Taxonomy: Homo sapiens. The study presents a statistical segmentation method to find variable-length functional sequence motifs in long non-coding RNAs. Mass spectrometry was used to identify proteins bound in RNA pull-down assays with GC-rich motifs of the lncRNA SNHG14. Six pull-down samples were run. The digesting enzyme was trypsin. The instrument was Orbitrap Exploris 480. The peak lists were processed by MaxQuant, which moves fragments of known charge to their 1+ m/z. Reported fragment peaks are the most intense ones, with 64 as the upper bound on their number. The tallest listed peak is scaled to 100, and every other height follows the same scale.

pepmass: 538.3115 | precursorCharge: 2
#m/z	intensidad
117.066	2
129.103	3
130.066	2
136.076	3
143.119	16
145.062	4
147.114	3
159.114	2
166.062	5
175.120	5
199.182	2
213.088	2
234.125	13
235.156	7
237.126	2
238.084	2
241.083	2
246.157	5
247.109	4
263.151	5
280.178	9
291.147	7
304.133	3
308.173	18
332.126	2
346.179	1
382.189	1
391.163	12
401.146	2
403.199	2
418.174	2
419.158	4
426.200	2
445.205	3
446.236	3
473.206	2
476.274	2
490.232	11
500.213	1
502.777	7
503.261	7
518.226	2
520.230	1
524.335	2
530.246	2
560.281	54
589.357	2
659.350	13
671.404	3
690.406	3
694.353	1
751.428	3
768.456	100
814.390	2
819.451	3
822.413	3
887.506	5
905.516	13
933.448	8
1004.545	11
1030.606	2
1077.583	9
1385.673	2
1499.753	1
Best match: [+57.0215]-LHPFHVIR
ID confidence: 80%
Next best: something unlisted (confidence 20%)
Measured neutral mass: 1074.608 Da
Annotated peaks: 143.119 -> a1 | 175.120 -> y1 | 280.178 -> a2 | 308.173 -> b2 | 382.189 -> int. HPF | 524.335 -> y4 | 671.404 -> y5 | 751.428 -> y6-NH3 | 768.456 -> y6 | 905.516 -> y7